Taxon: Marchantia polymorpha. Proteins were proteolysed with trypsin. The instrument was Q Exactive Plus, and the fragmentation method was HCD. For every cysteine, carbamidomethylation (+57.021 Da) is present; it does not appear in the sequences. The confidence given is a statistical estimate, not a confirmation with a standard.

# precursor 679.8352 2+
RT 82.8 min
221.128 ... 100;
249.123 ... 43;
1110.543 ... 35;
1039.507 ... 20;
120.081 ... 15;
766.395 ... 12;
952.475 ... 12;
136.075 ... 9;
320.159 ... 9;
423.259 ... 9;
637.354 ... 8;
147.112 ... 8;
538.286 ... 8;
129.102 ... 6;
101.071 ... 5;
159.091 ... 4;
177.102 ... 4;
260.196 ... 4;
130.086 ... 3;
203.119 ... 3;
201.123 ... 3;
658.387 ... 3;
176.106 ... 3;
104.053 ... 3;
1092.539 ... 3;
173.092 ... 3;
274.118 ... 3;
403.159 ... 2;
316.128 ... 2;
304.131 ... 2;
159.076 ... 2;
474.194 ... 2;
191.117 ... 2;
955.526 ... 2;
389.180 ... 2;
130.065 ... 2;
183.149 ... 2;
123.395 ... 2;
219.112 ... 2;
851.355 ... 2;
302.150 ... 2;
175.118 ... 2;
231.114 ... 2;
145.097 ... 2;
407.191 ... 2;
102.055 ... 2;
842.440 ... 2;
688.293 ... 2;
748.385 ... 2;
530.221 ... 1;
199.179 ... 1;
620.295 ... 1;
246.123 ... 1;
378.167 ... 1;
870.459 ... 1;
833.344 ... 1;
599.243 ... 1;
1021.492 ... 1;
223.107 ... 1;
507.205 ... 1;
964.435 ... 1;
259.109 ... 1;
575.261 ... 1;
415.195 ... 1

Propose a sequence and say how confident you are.
1. TFASWEVDYLK [0.99]

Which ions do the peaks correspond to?
y1 = 147.112; y2 = 260.196; y3 = 423.259; y4 = 538.286; y5 = 637.354; y6 = 766.395; y7 = 952.475; y8 = 1039.507; y9 = 1110.543; b2 = 249.123; b3 = 320.159; b4 = 407.191; y1-18 = 129.102; y1-17 = 130.086; y6-18 = 748.385; y8-18 = 1021.492; y9-18 = 1092.539; b2-18 = 231.114; b3-18 = 302.150; b4-18 = 389.180; b5-18 = 575.261; a2 = 221.128; AS internal = 159.076; FA-28 internal = 191.117; FA internal = 219.112; SW-28 internal = 246.123; SW internal = 274.118; WE internal = 316.128; VDY internal = 378.167; SWE internal = 403.159; WEV internal = 415.195; ASWE internal = 474.194; EVDY internal = 507.205; WEVD internal = 530.221; immonium E = 102.055; immonium F = 120.081; immonium Y = 136.075; immonium W = 159.091

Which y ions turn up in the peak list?
y1, y2, y3, y4, y5, y6, y7, y8 and y9.

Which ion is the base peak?
The ion a2 gives the peak at m/z 221.128; it corresponds to the first 2 residues (TF), charge 1+, minus CO.